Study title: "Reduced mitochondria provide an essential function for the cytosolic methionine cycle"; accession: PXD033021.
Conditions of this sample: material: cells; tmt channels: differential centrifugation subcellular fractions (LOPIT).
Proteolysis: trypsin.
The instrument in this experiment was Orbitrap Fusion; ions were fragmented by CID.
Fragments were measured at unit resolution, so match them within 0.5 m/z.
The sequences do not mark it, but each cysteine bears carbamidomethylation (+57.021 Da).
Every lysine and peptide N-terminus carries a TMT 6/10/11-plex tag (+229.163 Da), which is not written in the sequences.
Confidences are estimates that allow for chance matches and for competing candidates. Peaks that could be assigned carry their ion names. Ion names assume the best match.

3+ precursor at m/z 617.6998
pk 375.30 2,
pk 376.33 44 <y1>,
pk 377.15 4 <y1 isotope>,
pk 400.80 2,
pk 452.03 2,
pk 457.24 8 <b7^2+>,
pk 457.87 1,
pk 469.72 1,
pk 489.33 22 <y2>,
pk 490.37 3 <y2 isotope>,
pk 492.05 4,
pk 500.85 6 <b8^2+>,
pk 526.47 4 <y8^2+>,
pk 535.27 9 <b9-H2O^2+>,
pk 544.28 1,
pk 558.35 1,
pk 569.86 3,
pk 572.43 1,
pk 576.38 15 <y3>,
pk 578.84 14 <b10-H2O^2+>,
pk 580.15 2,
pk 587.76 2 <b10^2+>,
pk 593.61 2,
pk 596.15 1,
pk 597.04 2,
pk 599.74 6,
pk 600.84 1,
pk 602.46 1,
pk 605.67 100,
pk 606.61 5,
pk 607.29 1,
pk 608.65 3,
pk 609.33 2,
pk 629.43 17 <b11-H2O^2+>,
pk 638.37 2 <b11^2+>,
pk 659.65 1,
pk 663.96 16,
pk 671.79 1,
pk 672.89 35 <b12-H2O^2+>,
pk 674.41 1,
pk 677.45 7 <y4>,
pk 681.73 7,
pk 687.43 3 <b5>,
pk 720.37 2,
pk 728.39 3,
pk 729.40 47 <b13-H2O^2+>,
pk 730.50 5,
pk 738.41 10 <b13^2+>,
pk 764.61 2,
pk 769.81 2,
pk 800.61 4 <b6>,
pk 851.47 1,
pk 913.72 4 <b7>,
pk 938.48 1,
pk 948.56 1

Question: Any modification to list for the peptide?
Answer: None to report.

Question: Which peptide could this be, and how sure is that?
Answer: GTLADLLSSSTSLK (99%)

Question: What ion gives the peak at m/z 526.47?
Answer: That peak, m/z 526.47, is y8^2+: the last 8 residues (LSSSTSLK), charge 2+.

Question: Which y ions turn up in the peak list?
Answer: y1, y2, y3, y4 and y8.

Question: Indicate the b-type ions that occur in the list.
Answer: b5, b6, b7, b8, b10, b11 and b13.

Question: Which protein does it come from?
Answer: Serine/threonine-protein kinase CTR1 (PAPYR_4122, A0ABQ8UKI7), residues 2001 to 2014.